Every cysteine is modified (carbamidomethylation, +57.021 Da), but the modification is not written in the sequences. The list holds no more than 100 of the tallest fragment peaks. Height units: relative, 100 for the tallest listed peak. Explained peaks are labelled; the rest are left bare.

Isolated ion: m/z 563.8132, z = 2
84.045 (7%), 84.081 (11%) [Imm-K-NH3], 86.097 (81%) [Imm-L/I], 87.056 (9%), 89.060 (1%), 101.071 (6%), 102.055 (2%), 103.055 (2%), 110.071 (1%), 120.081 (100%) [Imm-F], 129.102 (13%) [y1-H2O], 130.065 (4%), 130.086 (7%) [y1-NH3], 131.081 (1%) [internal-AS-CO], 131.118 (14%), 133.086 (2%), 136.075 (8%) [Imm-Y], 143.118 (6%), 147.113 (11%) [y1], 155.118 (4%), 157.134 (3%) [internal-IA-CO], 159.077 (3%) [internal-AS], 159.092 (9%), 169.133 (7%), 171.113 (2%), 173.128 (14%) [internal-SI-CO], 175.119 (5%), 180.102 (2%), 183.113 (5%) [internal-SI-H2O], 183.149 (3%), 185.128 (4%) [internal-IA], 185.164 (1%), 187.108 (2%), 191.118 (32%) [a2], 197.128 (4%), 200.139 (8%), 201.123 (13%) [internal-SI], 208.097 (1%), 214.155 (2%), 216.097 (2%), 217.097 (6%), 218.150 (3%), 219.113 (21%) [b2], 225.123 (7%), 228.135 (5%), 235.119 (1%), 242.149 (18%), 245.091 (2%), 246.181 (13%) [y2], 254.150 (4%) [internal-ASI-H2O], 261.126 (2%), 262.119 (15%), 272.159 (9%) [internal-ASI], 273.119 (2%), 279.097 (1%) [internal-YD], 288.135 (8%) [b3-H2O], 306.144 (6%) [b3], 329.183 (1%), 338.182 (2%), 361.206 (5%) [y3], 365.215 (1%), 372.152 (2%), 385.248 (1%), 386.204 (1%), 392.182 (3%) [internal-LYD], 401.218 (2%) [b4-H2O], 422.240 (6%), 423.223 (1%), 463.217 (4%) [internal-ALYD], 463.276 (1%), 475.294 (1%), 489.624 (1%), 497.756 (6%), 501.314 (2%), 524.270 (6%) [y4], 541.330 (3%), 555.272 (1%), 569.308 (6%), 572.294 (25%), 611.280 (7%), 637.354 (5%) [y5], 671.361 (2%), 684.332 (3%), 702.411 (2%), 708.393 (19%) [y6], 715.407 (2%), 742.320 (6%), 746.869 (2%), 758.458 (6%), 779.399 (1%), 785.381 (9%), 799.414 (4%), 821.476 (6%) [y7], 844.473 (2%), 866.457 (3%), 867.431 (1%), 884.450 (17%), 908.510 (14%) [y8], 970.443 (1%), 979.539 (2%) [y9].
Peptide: FASIALYDVK
Certainty: moderate
Competing matches: FASLALYDVK [very low]

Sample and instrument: Derived from Homo sapiens. Conditions of this sample: material: peripheral blood mononuclear cell nuclear extract; treatment: none (nuclear proteome); extract: nuclear extract, FASP digest; method: label-free, SAX fractionation; fraction: SAX pH 8. Spectra were acquired by HCD fragmentation.